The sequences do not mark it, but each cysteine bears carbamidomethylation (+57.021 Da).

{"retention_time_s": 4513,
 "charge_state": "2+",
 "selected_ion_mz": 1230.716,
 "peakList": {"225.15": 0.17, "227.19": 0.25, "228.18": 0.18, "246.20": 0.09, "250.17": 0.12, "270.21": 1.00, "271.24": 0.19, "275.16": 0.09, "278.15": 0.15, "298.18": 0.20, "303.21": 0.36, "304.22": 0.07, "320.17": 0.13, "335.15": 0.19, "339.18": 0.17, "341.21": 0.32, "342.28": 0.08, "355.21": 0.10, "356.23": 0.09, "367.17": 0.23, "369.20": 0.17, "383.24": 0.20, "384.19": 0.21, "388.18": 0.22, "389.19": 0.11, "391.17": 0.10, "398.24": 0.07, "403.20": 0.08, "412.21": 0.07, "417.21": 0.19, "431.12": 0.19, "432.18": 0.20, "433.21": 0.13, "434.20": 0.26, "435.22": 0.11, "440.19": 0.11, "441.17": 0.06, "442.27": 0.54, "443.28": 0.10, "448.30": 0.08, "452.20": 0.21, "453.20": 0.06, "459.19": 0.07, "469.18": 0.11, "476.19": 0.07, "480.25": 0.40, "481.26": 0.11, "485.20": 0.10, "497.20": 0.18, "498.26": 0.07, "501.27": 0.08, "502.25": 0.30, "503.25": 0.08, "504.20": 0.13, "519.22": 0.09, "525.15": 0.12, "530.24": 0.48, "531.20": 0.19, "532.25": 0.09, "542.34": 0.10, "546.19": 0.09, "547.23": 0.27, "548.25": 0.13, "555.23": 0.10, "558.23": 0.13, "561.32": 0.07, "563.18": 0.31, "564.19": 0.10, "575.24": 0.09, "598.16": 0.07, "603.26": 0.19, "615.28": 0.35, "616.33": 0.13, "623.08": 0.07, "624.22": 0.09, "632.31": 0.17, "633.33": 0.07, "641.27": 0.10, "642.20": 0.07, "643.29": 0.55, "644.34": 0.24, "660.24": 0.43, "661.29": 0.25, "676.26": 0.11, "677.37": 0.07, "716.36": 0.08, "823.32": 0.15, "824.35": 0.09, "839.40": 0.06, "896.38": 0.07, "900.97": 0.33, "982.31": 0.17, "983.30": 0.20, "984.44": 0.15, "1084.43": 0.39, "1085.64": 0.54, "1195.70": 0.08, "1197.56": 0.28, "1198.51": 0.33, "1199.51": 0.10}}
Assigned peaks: 246.20 -> y2 +VK | 442.27 -> y4 +PV | 555.23 -> y5 +I | 839.40 -> y8 +GNI | 1195.70 -> y11 +DQL | 542.34 -> b6 | 641.27 -> b7 +V | 896.38 -> b10 +IAA | 339.18 -> b4-H2O | 525.15 -> b6-NH3 | 624.22 -> b7-NH3
Match: TALANAVIAAAANIDQLGNIIPVVK, probability 90%
Chemical formula: C110H190N30O33; Theoretical neutral mass: 2459.4112 Da; Share of listed intensity explained: 9%; Protein: Flavohemoprotein (hmp, P49852); Residues: 55-79; Taxon: Bacillus subtilis; Neutral mass: 2459.417 Da

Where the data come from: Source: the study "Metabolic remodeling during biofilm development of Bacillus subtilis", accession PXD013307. This one is from Bacillus subtilis subsp. subtilis NCIB 3610 = ATCC 6051 = DSM 10. Digestion of the proteins employed trypsin. How were the ions fragmented? By HCD. Fragment masses are of low resolution, good to about 0.5 m/z.